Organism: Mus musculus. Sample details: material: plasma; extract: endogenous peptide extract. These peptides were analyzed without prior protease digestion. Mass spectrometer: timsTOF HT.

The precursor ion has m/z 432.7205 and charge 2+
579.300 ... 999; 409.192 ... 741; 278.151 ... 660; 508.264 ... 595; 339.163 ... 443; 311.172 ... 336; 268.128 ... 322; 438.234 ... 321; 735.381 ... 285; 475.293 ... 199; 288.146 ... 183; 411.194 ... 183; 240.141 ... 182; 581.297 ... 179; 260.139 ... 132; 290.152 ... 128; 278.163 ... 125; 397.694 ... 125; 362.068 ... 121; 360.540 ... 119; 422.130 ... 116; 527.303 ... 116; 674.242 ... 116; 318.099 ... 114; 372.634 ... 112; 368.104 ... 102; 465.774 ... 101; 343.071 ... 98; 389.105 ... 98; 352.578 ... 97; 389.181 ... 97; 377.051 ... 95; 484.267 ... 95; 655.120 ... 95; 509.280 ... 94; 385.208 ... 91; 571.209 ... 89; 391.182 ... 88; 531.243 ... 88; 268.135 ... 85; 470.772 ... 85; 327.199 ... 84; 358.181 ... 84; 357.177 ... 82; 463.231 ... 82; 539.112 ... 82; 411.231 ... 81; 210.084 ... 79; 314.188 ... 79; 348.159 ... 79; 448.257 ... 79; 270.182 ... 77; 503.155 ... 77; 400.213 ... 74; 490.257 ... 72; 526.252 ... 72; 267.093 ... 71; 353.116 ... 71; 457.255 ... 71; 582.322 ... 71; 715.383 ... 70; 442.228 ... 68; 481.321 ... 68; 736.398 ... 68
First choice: EGVAVMKM [0.99]
Chemical formula: C36H65N9O11S2
Calculated monoisotopic mass: 863.4245 Da
Share of listed intensity explained: 48%
From protein: Ras GTPase-activating-like protein IQGAP2 (Iqgap2, Q3UQ44)
Position in protein: 1546-1553
Species: Mus musculus
Annotation: y5+ (579.30); y3+ (409.19); y2+ (278.15); y4+ (508.26); b4-H2O+ (339.16); b3-H2O+ (268.13); b5-H2O+ (438.23); y7+ (735.38); y5++ (290.15); y3-H2O+ (391.18); int(GVAV) (327.20); b4+ (357.18); int(VAV) (270.18); b7+ (715.38)